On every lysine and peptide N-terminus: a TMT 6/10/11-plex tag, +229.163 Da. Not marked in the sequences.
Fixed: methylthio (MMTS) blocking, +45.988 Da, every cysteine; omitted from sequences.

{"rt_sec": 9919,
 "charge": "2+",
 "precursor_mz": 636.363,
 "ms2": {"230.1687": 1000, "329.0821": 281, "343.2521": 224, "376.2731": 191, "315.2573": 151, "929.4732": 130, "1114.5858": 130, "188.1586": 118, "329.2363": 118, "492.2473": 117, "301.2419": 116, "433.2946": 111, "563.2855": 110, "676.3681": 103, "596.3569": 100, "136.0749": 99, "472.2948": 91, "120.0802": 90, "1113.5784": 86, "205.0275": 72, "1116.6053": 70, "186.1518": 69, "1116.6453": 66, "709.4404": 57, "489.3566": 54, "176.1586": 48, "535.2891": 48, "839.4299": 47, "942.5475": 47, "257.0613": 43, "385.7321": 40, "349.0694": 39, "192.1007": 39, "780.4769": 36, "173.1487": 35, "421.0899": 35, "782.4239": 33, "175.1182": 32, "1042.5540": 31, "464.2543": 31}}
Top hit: LCALYGK (99%)
Matched intensity: 59%
Cleavages seen: 6 of 6
Order not shown by the fragments: none
Matched peaks: 230.17 -> whole tag; 343.25 -> b(1)+; 376.27 -> y(1)+; 315.26 -> a(1)+; 929.47 -> y(6)+; 492.25 -> b(2)+; 433.29 -> y(2)+; 563.29 -> b(3)+; 676.37 -> b(4)+; 596.36 -> y(3)+; 136.07 -> immonium Y; 709.44 -> y(4)+; 535.29 -> a(3)+; 839.43 -> b(5)+; 780.48 -> y(5)+; 464.25 -> a(2)+

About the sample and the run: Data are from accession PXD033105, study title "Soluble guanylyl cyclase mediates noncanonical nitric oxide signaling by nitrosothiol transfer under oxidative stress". Species in the dataset: Mus musculus and Rattus norvegicus. Proteins were proteolysed with trypsin. Acquired on Q Exactive HF.